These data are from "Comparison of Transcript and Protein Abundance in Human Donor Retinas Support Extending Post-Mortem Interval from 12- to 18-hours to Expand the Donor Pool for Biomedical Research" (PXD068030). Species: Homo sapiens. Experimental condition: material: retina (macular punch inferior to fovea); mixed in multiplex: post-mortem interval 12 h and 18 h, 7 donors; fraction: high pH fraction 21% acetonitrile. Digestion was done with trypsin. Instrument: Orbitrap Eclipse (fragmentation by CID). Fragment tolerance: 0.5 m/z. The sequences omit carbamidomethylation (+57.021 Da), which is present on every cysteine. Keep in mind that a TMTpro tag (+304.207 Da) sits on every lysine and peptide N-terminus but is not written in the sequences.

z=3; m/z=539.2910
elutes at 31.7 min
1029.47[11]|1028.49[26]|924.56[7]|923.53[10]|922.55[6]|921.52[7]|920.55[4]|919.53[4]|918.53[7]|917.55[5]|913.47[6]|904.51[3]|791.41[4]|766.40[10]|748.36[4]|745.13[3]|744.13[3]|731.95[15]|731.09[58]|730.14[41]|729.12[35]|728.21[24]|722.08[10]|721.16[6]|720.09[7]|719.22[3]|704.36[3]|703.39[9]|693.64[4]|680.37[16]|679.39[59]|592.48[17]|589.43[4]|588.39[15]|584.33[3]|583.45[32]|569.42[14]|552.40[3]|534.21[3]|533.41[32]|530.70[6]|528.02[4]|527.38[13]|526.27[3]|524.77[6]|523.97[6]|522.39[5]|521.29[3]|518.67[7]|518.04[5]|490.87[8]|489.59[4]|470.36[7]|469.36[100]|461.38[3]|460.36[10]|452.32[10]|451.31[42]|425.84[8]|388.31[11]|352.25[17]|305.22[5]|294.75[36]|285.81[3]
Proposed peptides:
* SATDSFDHK (0.99)
Mods: only the fixed ones | Calculated mass: 1614.8499 Da | Share of listed intensity explained: 52% | Backbone bonds with an ion: 5 of 8 | Source protein: Parvalbumin alpha (PVALB, P20472) | Residues: 20-28 | Cleavage: one end was not made by the enzyme | Order taken from the database: S1-D4
Annotation:
1029.47[11] <b7 isotope>|1028.49[26] <b7>|924.56[7] <unassigned>|923.53[10] <unassigned>|922.55[6] <unassigned>|921.52[7] <unassigned>|920.55[4] <unassigned>|919.53[4] <unassigned>|918.53[7] <unassigned>|917.55[5] <unassigned>|913.47[6] <b6>|904.51[3] <unassigned>|791.41[4] <unassigned>|766.40[10] <b5>|748.36[4] <b5-18>|745.13[3] <unassigned>|744.13[3] <unassigned>|731.95[15] <unassigned>|731.09[58] <unassigned>|730.14[41] <unassigned>|729.12[35] <unassigned>|728.21[24] <unassigned>|722.08[10] <unassigned>|721.16[6] <unassigned>|720.09[7] <unassigned>|719.22[3] <unassigned>|704.36[3] <y3 isotope>|703.39[9] <y3>|693.64[4] <unassigned>|680.37[16] <b4 isotope>|679.39[59] <b4>|592.48[17] <unassigned>|589.43[4] <y2 isotope>|588.39[15] <y2>|584.33[3] <unassigned>|583.45[32] <b8^2+>|569.42[14] <unassigned>|552.40[3] <unassigned>|534.21[3] <unassigned>|533.41[32] <p-18^3+>|530.70[6] <unassigned>|528.02[4] <unassigned>|527.38[13] <unassigned>|526.27[3] <unassigned>|524.77[6] <unassigned>|523.97[6] <unassigned>|522.39[5] <unassigned>|521.29[3] <unassigned>|518.67[7] <unassigned>|518.04[5] <unassigned>|490.87[8] <unassigned>|489.59[4] <unassigned>|470.36[7] <unassigned>|469.36[100] <y5^2+>|461.38[3] <unassigned>|460.36[10] <y5-18^2+>|452.32[10] <y1 isotope>|451.31[42] <y1>|425.84[8] <y4^2+>|388.31[11] <unassigned>|352.25[17] <y3^2+>|305.22[5] <unassigned>|294.75[36] <y2^2+>|285.81[3] <unassigned>